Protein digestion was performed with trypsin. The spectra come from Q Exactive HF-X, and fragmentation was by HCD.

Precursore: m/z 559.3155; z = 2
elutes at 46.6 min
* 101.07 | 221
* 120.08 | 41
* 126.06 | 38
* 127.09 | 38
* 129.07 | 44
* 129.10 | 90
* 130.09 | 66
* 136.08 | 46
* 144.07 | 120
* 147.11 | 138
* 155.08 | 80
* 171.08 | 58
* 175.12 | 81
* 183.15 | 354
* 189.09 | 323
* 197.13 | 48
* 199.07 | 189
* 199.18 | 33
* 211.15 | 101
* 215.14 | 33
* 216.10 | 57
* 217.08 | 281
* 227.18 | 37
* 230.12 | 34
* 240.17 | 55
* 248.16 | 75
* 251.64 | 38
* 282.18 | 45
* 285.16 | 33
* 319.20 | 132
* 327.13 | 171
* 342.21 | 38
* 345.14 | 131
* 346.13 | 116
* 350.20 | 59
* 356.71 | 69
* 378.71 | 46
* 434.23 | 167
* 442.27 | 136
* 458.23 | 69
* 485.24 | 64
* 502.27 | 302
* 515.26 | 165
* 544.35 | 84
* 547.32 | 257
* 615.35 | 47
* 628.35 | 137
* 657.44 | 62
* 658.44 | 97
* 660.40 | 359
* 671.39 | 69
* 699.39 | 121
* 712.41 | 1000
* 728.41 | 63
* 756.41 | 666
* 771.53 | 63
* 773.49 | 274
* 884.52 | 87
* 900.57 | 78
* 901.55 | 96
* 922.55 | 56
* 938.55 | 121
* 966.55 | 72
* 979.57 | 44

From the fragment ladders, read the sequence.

Neutral mass 1116.616 Da (precursor m/z 559.3155, 2+).

y ladder as read from the C-terminus, with water plus a proton (19.018) as the base:
y1 147.11: +128.09 = K
y2 248.16: +101.05 = T
y3 319.20: +71.04 = A
y4 434.23: +115.03 = D
y5 547.32: +113.09 = L/I
y6 660.40: +113.08 = L/I
y7 773.49: +113.09 = L/I
y8 901.55: +128.06 = Q
From the last y ion to the intact peptide (MH+): 216.07 = possibly C + L/I, or D + T, or E + S

b series, reading in from the N-terminus, initial value a proton (1.007):
b2 217.08: +216.07 = possibly D + T, or E + S
b3 345.14: +128.06 = Q
b4 458.23: +113.09 = L/I

Combined: [216.07]QLLLDATK. These steps give only the mass of each gap. L stands for leucine or isoleucine, which have the same mass.

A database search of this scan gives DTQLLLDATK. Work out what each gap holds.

DT accounts for the 216.07 gap (calc. 216.075).
The peptide's calculated mass is 1116.603 Da.

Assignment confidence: 0.99
Matched peaks: 147.11 [y1] | 248.16 [y2] | 319.20 [y3] | 434.23 [y4] | 547.32 [y5] | 660.40 [y6] | 773.49 [y7] | 901.55 [y8] | 217.08 [b2] | 345.14 [b3] | 458.23 [b4] | 129.10 [y1-H2O] | 130.09 [y1-NH3] | 884.52 [y8-NH3] | 442.27 [y8-H2O++] | 199.07 [b2-H2O] | 327.13 [b3-H2O] | 189.09 [a2] | 342.21 [int(LLD)] | 101.07 [immonium Q]
Probable second peptide in the scan: RTGAEIAGPIPLPTER (3+, m/z 559.99): 175.12 [y1] | 502.27 [y4] | 515.26 [b5] | 615.35 [y5] | 628.35 [b6] | 699.39 [b7] | 712.41 [y6] | 756.41 [b8] | 922.55 [y8] | 966.55 [b10] | 979.57 [y9]